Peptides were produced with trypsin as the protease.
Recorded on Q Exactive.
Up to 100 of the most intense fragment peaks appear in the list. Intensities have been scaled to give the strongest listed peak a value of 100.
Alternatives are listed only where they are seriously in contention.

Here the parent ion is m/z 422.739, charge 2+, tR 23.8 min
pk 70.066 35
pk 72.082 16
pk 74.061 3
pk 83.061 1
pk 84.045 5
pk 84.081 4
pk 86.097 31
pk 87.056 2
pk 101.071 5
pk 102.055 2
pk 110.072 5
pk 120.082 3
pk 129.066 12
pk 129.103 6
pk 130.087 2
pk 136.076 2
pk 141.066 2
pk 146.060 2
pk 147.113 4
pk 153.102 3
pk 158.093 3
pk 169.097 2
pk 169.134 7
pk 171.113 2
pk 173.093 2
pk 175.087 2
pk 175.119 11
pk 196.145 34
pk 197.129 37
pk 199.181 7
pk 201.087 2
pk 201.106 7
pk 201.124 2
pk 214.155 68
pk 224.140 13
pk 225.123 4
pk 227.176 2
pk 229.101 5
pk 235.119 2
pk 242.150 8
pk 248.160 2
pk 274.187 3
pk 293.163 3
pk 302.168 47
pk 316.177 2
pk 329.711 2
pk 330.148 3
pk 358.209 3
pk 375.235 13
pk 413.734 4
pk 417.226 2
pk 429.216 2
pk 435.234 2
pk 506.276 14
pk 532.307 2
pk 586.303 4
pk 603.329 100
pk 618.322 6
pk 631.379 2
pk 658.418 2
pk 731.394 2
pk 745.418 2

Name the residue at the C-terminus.
Arginine (R).

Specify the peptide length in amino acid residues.
7 residues long.

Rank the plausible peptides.
QIPMTVR
How sure: 0.99

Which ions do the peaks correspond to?
y1 175.12, y2 274.19, y3 375.24, y4 506.28, y5 603.33, y5^2 302.17, b2 242.15, y1-17 158.09, y3-17 358.21, y5-17 586.30, y5-18^2 293.16, b2-18 224.14, b2-17 225.12, a1 101.07, a2 214.16, parent-18^2 413.73, PM-28 internal 201.11, TV internal 201.12, PM internal 229.10, PMT internal 330.15, PMTV internal 429.22, imm(P) 70.07, imm(V) 72.08, imm(T) 74.06, imm(Q-17) 84.05, imm(L/I) 86.10

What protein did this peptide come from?
Transcription elongation factor GreA (greA, A0A6L9JKE7), residues 3 to 9.

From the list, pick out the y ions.
y1, y2, y3, y4 and y5.